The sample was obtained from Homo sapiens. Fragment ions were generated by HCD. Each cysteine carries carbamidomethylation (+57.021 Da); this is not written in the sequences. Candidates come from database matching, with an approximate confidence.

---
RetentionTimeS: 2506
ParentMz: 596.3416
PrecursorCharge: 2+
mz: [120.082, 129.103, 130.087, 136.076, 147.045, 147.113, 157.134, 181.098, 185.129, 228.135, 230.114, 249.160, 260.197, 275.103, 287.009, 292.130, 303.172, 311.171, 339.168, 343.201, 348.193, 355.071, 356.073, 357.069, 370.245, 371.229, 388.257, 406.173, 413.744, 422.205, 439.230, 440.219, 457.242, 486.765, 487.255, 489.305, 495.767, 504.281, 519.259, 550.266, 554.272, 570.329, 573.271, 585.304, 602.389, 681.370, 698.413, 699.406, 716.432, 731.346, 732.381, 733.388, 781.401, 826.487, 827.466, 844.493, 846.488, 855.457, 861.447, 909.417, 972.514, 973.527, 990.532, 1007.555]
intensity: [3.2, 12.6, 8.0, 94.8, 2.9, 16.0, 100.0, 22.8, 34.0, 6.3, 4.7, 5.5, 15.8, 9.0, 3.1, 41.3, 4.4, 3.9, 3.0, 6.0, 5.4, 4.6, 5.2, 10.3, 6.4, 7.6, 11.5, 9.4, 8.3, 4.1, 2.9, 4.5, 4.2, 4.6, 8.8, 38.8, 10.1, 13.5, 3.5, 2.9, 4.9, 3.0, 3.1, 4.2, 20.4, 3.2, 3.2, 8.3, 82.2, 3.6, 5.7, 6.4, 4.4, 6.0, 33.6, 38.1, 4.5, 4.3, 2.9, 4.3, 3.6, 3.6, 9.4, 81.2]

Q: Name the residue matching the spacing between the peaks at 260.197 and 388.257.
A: The gap amounts to 128.060; the matching residue is glutamine (Q) at residue mass 128.059.

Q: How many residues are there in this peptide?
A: 10 amino acid residues.

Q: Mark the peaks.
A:
y1+ +K 147.113
y2+ +L 260.197
y3+ +Q 388.257
y4+ +T 489.305
y5+ +L 602.389
y6+ +N 716.432
y7+ +Q 844.493
y8+ +Y 1007.555
y8++ 504.281
b2+ +AI 185.129
b3+ +Y 348.193
y1-H2O+ 129.103
y1-NH3+ 130.087
y3-H2O+ 370.245
y3-NH3+ 371.229
y6-NH3+ 699.406
y7-H2O+ 826.487
y7-NH3+ 827.466
y7-H2O++ 413.744
y8-NH3+ 990.532
y8-NH3++ 495.767
b5-NH3+ 573.271
a2+ 157.134
internal NL 228.135
internal TQ 230.114
internal YQ 292.130
internal LTQ 343.201
internal YQN 406.173
internal QNLT 457.242
internal IYQN 519.259
imm(Y) 136.076

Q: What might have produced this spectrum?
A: AIYQNLTQLK
Probability correct: 0.99

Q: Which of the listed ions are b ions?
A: b2 and b3.